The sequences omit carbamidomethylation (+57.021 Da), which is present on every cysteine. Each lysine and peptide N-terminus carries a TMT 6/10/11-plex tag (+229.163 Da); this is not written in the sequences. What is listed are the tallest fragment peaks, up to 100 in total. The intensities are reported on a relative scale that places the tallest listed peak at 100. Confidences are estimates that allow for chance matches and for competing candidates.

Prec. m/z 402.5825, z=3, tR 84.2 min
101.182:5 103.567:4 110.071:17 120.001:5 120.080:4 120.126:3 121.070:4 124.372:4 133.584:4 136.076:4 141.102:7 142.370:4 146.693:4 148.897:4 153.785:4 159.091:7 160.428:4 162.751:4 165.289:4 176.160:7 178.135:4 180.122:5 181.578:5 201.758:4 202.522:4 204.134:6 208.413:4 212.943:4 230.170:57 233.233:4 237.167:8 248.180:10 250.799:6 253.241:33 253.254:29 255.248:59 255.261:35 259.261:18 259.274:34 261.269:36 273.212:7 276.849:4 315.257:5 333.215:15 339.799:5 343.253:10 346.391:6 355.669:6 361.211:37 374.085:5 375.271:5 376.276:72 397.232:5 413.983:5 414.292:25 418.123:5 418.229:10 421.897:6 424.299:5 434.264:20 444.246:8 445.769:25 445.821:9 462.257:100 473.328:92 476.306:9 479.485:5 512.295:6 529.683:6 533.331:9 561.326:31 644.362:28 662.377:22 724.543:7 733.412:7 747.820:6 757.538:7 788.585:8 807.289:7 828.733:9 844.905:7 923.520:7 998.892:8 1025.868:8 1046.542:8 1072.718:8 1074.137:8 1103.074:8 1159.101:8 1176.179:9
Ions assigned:
m/z 376.28: y1
m/z 473.33: y2
m/z 237.17: y2 2+
m/z 361.21: b1
m/z 462.26: b2
m/z 561.33: b3
m/z 662.38: b4
m/z 733.41: b5
m/z 444.25: b2-H2O
m/z 644.36: b4-H2O
m/z 333.22: a1
m/z 434.26: a2
m/z 533.33: a3
m/z 230.17: cleaved tag
Likeliest peptide: MTVTAPK
Chance of being right: 0.95
Mods: only the fixed ones
Calculated monoisotopic mass: 1204.7255 Da
Precursor error: +0.1 ppm
Share of listed intensity explained: 42%
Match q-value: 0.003

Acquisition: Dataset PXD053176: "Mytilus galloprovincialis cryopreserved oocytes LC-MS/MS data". This one is from Mytilus galloprovincialis. Protease for the digest: trypsin. Which instrument? LTQ Orbitrap Elite.